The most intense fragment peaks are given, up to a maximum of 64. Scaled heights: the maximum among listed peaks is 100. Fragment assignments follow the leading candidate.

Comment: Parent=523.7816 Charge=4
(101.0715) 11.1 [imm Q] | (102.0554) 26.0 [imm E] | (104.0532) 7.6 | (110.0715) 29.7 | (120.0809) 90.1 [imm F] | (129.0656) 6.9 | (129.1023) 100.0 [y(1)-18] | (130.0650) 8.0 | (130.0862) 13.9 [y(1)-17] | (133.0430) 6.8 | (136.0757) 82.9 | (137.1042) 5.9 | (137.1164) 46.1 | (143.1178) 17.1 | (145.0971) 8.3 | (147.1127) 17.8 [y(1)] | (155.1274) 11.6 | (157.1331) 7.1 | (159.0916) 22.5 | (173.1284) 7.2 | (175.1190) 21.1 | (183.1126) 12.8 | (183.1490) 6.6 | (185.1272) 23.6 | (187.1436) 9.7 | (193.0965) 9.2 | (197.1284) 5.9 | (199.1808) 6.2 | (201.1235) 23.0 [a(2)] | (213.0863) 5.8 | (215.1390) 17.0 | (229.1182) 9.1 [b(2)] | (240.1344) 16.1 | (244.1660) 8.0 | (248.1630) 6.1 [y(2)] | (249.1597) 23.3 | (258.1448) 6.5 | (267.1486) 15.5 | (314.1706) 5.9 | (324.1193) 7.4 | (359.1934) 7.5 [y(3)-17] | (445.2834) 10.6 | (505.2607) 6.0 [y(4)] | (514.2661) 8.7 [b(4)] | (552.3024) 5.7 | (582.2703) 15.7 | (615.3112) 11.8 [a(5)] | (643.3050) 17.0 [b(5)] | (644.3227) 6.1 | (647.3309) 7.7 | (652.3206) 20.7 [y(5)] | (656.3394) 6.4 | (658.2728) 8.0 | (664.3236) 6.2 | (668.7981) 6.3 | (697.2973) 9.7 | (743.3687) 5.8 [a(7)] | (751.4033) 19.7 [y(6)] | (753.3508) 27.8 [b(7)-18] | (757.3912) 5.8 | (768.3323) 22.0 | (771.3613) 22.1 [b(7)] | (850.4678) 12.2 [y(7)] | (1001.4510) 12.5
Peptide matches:
* LDEREAGITEKVVFEQTK (99%)
Calculated monoisotopic mass: 2091.0848 Da | Error: +6.0 ppm | Share of listed intensity explained: 44% | Cleavages seen: 10 of 17 | Taxon: Homo sapiens | Stretches of unproven order: L1-D2, E3-R4, A6-G7, I8-K11, E15-Q16

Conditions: The biological material was derived from Homo sapiens. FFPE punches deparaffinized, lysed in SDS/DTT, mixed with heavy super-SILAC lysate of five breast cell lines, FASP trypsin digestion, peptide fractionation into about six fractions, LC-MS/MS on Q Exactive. The sample: material: breast tumour tissue (FFPE) spiked with super-SILAC mix. enzyme=trypsin. MS/MS fragmentation: HCD.